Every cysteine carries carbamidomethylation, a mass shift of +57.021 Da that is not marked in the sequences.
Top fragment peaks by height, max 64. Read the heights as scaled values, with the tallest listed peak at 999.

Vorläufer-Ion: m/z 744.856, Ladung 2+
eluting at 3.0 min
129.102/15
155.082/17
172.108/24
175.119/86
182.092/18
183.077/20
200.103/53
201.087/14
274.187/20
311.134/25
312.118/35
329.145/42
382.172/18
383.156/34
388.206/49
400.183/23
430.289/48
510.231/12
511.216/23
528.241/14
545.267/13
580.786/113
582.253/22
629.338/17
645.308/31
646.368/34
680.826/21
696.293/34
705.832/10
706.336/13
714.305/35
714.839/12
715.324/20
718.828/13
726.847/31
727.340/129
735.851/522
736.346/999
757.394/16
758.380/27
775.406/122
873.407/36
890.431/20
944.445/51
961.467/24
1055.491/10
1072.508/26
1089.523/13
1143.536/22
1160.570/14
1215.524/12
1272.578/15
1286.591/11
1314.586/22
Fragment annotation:
m/z 172.108: a_2
m/z 175.119: y_1
m/z 182.092: b_2-H2O
m/z 183.077: b_2-NH3
m/z 200.103: b_2
m/z 201.087: internal-AE
m/z 274.187: y_2
m/z 311.134: b_3-H2O
m/z 312.118: b_3-NH3
m/z 329.145: b_3
m/z 382.172: b_4-H2O
m/z 383.156: b_4-NH3
m/z 388.206: y_6++
m/z 400.183: b_4
m/z 430.289: y_3
m/z 510.231: b_5-H2O
m/z 511.216: b_5-NH3
m/z 528.241: b_5
m/z 545.267: y_9++
m/z 580.786: y_10++
m/z 582.253: b_6-NH3
m/z 629.338: y_5-NH3
m/z 645.308: y_11++
m/z 646.368: y_5
m/z 680.826: y_12++
m/z 696.293: b_7-H2O
m/z 714.305: b_7
m/z 735.851: precursor-H2O++
m/z 736.346: precursor-NH3++
m/z 757.394: y_6-H2O
m/z 758.380: y_6-NH3
m/z 775.406: y_6
m/z 873.407: y_7-NH3
m/z 890.431: y_7
m/z 944.445: y_8-NH3
m/z 961.467: y_8
m/z 1072.508: y_9-NH3
m/z 1089.523: y_9
m/z 1143.536: y_10-NH3
m/z 1160.570: y_10
m/z 1215.524: b_11
m/z 1272.578: y_11-NH3
m/z 1286.591: a_12
m/z 1314.586: b_12
Leading candidate: QAEAQADESERVR [0.99]
Modifications: none
Backbone bonds with an ion: 11 of 12
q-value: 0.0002
Observed mass: 1487.697 Da

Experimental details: The biological source of the sample is Stylophora pistillata. Recorded for this sample: material: whole body tissue; treatment: seawater pCO2 ~940 ppm; time: 62 days; medium: seawater at 28 C; method: Q Exactive HF, label-free. Enzymatic digestion was performed using trypsin. MS/MS fragmentation: HCD.